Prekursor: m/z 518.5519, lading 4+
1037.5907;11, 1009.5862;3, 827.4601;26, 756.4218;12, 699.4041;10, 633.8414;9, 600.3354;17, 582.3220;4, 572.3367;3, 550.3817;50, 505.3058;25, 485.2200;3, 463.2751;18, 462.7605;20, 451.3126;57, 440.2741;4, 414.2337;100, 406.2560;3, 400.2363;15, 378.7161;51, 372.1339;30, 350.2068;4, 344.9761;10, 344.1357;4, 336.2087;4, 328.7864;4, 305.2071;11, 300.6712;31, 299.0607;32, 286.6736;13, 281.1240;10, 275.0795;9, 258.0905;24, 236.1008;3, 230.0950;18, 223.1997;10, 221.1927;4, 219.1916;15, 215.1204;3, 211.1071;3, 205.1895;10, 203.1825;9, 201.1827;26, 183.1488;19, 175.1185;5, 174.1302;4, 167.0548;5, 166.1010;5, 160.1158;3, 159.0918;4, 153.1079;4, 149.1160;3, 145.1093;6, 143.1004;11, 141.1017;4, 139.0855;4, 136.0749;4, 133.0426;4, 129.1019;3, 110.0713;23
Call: [iTRAQ8plex]-TGHVGAPIPC[Carbamidomethyl]NIVK[iTRAQ8plex] (confidence 0.99)
Mods: an iTRAQ 8-plex tag on the N-terminus, carbamidomethylation on C10 and an iTRAQ 8-plex tag on K14; Cleavages seen: 10 of 13; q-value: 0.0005; Source protein: Long-chain-fatty-acid--CoA ligase (A0A5J6BAJ3); Stretches of unproven order: P9-I12
Assignments:
* 110.0713 = imm(H)
* 133.0426 = imm(C(cam))
* 230.0950 = int PC[Carbamidomethyl]-CO
* 258.0905 = int PC[Carbamidomethyl]
* 275.0795 = int C[Carbamidomethyl]N
* 300.6712 = b3++
* 305.2071 = whole tag
* 350.2068 = b4++
* 378.7161 = b5++
* 406.2560 = b1+
* 414.2337 = b6++
* 451.3126 = y1+
* 462.7605 = b7++
* 463.2751 = b2+
* 550.3817 = y2+
* 572.3367 = a3+
* 582.3220 = b3-H2O+
* 600.3354 = b3+
* 699.4041 = b4+
* 756.4218 = b5+
* 827.4601 = b6+
* 1037.5907 = b8+

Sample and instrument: The digest was prepared with trypsin. Mass spectrometer: Q Exactive.